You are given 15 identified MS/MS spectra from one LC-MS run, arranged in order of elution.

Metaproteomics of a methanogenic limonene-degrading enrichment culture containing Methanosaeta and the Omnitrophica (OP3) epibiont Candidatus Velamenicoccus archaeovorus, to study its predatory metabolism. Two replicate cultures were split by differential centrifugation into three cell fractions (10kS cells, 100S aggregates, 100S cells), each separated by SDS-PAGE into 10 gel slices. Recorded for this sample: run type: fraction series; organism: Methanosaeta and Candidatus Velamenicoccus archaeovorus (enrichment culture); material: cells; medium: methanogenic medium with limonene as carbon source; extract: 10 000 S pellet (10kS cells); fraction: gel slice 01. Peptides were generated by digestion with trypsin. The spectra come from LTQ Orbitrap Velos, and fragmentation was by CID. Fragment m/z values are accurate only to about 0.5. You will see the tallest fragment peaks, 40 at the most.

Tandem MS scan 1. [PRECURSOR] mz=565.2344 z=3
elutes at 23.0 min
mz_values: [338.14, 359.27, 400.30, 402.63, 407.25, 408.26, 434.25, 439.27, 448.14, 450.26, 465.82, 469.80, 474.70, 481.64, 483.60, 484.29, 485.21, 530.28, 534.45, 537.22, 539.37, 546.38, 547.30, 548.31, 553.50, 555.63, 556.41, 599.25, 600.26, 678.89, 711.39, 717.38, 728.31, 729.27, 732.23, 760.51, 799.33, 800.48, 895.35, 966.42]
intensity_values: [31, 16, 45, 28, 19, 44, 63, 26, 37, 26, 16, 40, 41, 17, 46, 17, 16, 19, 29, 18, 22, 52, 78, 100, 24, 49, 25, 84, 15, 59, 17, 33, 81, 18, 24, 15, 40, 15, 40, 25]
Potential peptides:
1) TSGHADYYAENM[Oxidation]YR, confident
Ions assigned:
548.31  b10^2
599.25  y4
728.31  y5
678.89  b12^2
483.60  b9^2 or y11^3
400.30  y6^2
799.33  y6
895.35  b8
448.14  b8^2
338.14  y2
439.27  b8-18^2
966.42  b9
732.23  b7
539.37  b10-18^2
729.27  y5 13C
481.64  y7^2
485.21  y3
760.51  b13^2
800.48  y6 13C
600.26  y4 13C

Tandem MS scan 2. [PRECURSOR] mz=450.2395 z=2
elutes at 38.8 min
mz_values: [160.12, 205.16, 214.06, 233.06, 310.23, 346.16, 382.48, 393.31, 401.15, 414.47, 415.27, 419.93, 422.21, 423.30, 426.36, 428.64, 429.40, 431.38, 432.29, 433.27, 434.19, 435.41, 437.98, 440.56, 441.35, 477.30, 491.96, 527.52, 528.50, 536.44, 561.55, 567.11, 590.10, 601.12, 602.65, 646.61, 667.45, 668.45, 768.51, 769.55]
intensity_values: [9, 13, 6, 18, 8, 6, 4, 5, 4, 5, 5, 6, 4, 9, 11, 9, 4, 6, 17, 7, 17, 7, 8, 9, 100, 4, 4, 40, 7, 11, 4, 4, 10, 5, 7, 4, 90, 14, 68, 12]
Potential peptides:
1) MTMIIYK, confident
Ions assigned:
441.35  parent-18^2
667.45  y5
768.51  y6
233.06  b2
668.45  y5 13C
205.16  a2
769.55  y6 13C
536.44  y4
423.30  y3
310.23  y2
346.16  b3-18
477.30  b4

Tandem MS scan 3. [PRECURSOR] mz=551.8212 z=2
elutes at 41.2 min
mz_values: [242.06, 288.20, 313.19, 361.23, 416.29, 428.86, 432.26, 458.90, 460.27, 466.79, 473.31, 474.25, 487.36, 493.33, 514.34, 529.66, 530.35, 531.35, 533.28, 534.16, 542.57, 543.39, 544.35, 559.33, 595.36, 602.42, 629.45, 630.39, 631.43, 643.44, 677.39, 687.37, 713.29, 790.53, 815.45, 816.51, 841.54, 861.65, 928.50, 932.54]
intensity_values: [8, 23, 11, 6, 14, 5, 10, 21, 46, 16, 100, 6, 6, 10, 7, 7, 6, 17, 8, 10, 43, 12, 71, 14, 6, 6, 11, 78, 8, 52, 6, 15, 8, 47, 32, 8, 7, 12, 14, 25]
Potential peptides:
1) AVAAFVAGQLR, confident
Ions assigned:
473.31  y4
630.39  b7
544.35  y5
643.44  y6
790.53  y7
460.27  b5
542.57  parent-18^2
815.45  b9
932.54  y9
288.20  y2
531.35  a6
466.79  y9^2
687.37  b8
928.50  b10
416.29  y3
559.33  b6
861.65  y8
313.19  b4
432.26  a5
631.43  b7 13C
816.51  b9 13C
242.06  b3
602.42  a7
474.25  y4 13C

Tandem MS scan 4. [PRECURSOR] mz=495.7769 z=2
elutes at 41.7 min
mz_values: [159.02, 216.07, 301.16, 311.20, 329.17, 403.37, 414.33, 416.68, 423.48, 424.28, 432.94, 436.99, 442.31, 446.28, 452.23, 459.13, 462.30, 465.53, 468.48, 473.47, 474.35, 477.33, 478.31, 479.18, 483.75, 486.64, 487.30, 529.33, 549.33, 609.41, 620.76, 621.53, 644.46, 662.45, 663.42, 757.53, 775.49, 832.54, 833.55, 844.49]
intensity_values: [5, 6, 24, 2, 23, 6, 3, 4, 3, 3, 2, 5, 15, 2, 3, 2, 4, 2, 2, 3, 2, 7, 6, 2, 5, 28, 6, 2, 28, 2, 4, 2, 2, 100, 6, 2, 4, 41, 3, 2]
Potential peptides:
1) SAGILSDLSK, confident
Ions assigned:
662.45  y6
832.54  y8
549.33  y5
486.64  parent-18^2
301.16  a4
329.17  b4
442.31  b5
216.07  b3
663.42  y6 13C
159.02  b2
775.49  y7
416.68  y8^2
462.30  y4
424.28  b5-18
414.33  a5
833.55  y8 13C
452.23  y9^2
311.20  b4-18
844.49  b9
529.33  b6

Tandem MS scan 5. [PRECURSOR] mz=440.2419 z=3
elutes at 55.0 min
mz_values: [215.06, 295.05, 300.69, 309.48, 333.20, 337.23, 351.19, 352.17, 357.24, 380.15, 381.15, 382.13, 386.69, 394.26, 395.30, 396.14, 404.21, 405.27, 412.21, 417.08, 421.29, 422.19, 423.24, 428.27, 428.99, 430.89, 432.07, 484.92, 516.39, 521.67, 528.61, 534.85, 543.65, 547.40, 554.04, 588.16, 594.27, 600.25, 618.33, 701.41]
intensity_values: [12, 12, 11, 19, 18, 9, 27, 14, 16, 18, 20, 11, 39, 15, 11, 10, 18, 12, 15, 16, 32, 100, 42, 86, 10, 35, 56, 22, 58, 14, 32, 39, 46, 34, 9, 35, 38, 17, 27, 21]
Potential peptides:
1) ITEEDIATIVSK, fairly confident
Ions assigned:
428.27  b8-18^2 or y4-18
543.65  b10^2
386.69  b7^2
588.16  b5
547.40  y5
618.33  y6
351.19  b6^2
484.92  b9-18^2
701.41  b6
333.20  y3
215.06  b2

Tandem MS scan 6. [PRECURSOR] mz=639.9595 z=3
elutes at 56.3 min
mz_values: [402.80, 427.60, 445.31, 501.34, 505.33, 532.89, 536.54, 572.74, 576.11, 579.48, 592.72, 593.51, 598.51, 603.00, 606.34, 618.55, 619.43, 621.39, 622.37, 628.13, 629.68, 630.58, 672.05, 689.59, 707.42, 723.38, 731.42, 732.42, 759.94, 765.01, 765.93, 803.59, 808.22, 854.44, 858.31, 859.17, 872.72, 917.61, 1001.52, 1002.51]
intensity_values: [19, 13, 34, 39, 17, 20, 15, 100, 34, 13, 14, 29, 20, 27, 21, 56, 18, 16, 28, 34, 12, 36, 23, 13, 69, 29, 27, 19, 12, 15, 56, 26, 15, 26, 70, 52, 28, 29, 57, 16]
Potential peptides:
1) KMDAFNPIFMM[Oxidation]ADSGAR, fairly confident
2) KMDAFNPIFM[Oxidation]MADSGAR, doubtful
Same sequence; the site is what is uncertain.
Ions assigned, taking the likeliest candidate:
707.42  b6 or b12^2
1001.52  y9
501.34  y9^2
723.38  y7
593.51  b5
917.61  b8
872.72  b16^2
854.44  y8
672.05  b11^2
606.34  y11^2
532.89  b9^2
598.51  b10^2
402.80  b7^2
505.33  y5
1002.51  y9 13C
765.01  b13^2

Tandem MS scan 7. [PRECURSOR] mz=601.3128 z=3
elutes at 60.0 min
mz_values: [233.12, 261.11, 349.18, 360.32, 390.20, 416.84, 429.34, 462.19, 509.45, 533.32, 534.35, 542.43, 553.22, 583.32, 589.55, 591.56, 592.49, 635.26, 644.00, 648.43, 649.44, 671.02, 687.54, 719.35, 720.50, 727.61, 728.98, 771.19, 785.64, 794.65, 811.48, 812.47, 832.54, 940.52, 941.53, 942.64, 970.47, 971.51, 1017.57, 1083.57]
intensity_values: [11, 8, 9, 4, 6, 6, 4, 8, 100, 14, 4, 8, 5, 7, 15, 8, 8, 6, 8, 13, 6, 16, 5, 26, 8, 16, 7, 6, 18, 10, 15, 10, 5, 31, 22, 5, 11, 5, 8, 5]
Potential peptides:
1) ITITSPNGGEIWAISDK, confident
Ions assigned:
509.45  y9^2
719.35  y6
785.64  y15-18^2
727.61  b14^2
671.02  b13^2
533.32  y5
970.47  b10
794.65  y15^2
349.18  y3
462.19  y4
720.50  y6 13C
542.43  b11^2
644.00  y12^2
728.98  y14-18^2
416.84  y7^2
687.54  y13^2
1083.57  b11
832.54  y7
971.51  b10 13C
360.32  y6^2
534.35  y5 13C
429.34  b4

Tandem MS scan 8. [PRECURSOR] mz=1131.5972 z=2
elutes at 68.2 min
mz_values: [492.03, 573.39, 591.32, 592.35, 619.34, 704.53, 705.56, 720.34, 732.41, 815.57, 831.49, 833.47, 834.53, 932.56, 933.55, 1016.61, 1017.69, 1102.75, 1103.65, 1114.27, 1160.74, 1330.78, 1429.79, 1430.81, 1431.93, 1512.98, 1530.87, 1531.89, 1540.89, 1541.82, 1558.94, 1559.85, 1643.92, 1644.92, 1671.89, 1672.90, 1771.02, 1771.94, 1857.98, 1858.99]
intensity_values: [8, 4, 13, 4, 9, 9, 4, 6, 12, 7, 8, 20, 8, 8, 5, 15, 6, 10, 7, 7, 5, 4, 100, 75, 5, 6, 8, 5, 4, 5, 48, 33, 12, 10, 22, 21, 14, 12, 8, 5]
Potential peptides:
1) SGAYIVIEPTEGLTVIDVNSGK, fairly confident
Ions assigned:
1429.79  y14
1430.81  y14 13C
1558.94  y15
1559.85  y15 13C
1671.89  y16
1672.90  y16 13C
833.47  b8
1771.02  y17
591.32  b6
732.41  y7
1771.94  y17 13C
1643.92  b16
1102.75  y11
1644.92  b16 13C
619.34  y6
704.53  b7
834.53  b8 13C
932.56  y9
1530.87  b15
831.49  y8
1857.98  b18
1103.65  y11 13C
815.57  b8-18
1512.98  b15-18
1858.99  b18 13C
1541.82  y15-17
1531.89  b15 13C
1160.74  b11
592.35  b6 13C
573.39  b6-18
1540.89  y15-18
1330.78  b13
705.56  b7 13C

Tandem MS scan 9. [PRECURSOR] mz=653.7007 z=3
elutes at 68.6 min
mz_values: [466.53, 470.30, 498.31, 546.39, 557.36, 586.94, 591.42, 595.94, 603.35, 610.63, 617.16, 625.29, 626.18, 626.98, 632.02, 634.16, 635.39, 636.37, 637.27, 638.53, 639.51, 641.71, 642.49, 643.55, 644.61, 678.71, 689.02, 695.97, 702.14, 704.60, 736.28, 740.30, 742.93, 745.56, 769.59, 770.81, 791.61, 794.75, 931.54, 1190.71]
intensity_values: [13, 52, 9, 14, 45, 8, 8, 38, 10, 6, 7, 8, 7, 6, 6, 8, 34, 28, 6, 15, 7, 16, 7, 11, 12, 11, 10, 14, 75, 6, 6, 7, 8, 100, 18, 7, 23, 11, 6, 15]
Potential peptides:
1) TYTDRLIDIVLVSPPTR, fairly confident
Ions assigned:
745.56  b13^2
702.14  b12^2
470.30  y4
557.36  y5
595.94  b10^2
769.59  y7
1190.71  b10
638.53  y6-18
546.39  b9^2
643.55  b11-18^2
586.94  b10-18^2
740.30  y13^2
639.51  y6-18 13C

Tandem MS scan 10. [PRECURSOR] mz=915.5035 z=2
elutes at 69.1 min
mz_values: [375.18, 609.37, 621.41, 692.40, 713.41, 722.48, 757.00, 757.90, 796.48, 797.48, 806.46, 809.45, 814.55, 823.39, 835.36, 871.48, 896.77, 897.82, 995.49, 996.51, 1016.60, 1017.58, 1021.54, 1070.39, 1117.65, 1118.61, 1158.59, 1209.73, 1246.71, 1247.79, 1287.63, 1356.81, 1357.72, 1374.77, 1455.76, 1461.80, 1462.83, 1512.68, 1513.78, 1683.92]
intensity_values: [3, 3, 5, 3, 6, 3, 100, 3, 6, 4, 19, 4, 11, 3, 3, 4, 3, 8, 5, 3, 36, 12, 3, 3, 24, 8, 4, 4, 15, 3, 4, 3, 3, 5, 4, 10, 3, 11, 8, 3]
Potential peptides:
1) IAALSQETPLNAFVDIK, confident
Ions assigned:
1016.60  y9
1117.65  y10
806.46  y7
1246.71  y11
1017.58  y9 13C
814.55  b8
1461.80  y13
1118.61  y10 13C
796.48  b8-18
713.41  b7
1374.77  y12
621.41  y5
1455.76  b14
1209.73  b12
1247.79  y11 13C
692.40  y6
1462.83  y13 13C
375.18  y3
722.48  y13-18^2
823.39  y15^2
1683.92  b16

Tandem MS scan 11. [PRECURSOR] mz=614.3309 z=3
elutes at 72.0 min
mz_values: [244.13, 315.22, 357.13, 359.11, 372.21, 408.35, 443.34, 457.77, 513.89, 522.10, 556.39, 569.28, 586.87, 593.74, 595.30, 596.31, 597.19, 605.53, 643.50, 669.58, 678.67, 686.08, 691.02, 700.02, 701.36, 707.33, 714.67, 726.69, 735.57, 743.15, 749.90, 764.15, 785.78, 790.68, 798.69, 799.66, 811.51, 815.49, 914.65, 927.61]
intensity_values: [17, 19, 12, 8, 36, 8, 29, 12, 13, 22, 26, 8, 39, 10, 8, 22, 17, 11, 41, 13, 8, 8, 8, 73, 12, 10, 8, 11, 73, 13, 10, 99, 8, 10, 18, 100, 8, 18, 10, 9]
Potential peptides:
1) ARPEDFVVEEILAGAPK, confident
Ions assigned:
799.66  b15^2
764.15  b14^2
735.57  b13^2
700.02  b12^2
643.50  b11^2
586.87  b10^2
372.21  y4
443.34  y5
556.39  y6
315.22  y3
815.49  b7
244.13  y2
669.58  y7
457.77  b8^2
726.69  b13-18^2
914.65  b8
790.68  b15-18^2
927.61  y9
691.02  b12-18^2
408.35  b7^2
359.11  b6^2
569.28  b5

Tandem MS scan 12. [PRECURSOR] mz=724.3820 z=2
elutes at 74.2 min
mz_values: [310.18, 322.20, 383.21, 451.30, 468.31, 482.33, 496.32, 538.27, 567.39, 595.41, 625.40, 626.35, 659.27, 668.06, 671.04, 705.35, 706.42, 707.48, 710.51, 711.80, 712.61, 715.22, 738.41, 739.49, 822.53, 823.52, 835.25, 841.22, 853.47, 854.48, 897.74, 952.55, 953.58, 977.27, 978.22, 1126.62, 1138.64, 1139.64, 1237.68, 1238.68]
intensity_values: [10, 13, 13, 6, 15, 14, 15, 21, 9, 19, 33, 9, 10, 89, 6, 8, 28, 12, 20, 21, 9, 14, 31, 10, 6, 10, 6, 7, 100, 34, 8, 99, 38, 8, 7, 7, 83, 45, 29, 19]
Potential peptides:
1) LPVWVDLSSEFR, confident
Ions assigned:
853.47  y7
952.55  y8
668.06  y11^2
1138.64  y9
1139.64  y9 13C
953.58  y8 13C
854.48  y7 13C
625.40  y5
738.41  y6
1237.68  y10
538.27  y4
710.51  b6
1238.68  y10 13C
595.41  b5
496.32  b4
468.31  a4
322.20  y2
823.52  b7
739.49  y6 13C
310.18  b3
567.39  a5
626.35  y5 13C
1126.62  b10
451.30  y3

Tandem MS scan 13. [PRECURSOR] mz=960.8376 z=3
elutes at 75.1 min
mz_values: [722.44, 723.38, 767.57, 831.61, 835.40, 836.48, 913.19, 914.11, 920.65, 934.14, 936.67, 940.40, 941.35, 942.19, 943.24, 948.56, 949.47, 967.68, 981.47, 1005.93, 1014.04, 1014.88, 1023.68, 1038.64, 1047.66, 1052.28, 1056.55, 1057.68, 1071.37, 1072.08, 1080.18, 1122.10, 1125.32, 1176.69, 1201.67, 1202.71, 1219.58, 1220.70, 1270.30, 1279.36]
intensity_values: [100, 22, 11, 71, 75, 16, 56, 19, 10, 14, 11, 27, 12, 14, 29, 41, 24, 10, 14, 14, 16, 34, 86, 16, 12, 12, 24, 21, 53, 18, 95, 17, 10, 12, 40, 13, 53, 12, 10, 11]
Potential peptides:
1) GQLIILESTTYPGTTEEVLLPMFEAK, fairly confident
Ions assigned:
722.44  y6
1080.18  b20^2
1023.68  b19^2
835.40  y7
831.61  y15^2
913.19  y16^2
1219.58  b11
948.56  y8
1056.55  b10
949.47  y8 13C
723.38  y6 13C
1122.10  y20^2
1038.64  b10-18
1014.04  y18^2
1047.66  y9
1220.70  b11 13C
1176.69  y10
767.57  b7

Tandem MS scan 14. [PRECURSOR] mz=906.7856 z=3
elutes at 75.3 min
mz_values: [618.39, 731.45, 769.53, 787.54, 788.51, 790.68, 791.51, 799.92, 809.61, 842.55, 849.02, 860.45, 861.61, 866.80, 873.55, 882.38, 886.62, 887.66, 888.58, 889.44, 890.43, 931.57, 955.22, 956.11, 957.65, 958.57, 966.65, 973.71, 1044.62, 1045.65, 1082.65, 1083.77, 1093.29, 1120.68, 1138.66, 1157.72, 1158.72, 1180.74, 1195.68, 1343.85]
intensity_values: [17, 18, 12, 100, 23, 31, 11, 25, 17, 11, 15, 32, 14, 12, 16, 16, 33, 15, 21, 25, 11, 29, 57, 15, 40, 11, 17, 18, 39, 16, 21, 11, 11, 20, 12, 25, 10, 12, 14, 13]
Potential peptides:
1) GNVYVGEAEYDASSGVFSVPLAFALR, fairly confident
Ions assigned:
787.54  y7
957.65  b19-18^2
886.62  y8
799.92  b16^2
788.51  y7 13C
1082.65  b10
1120.68  y10
973.71  y9
966.65  b19^2
873.55  b17^2
887.66  y8 13C
769.53  y7-18
1180.74  b23^2
1083.77  b10 13C

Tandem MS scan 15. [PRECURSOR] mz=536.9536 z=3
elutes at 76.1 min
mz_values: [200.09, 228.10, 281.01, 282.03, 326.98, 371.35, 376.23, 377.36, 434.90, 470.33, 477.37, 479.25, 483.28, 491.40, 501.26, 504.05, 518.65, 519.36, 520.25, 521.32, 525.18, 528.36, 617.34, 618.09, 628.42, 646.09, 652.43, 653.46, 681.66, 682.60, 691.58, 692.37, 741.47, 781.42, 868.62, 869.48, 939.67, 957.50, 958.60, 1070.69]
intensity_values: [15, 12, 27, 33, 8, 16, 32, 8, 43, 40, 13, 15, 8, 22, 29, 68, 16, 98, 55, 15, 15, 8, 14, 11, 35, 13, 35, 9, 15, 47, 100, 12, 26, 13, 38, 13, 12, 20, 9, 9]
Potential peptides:
1) NIVSDVISELYGATK, confident
Ions assigned:
691.58  y13^2
682.60  y13-18^2
434.90  y8^2
470.33  b9-18^2
868.62  y8
628.42  b6
652.43  y6
376.23  y4
741.47  b7
491.40  y9^2
957.50  b9
371.35  b7^2
479.25  b9^2
681.66  b13^2
200.09  a2
617.34  b11^2
869.48  y8 13C
646.09  b12^2
781.42  y7
228.10  b2
653.46  y6 13C
1070.69  b10
958.60  b9 13C
326.98  y6^2
377.36  y4 13C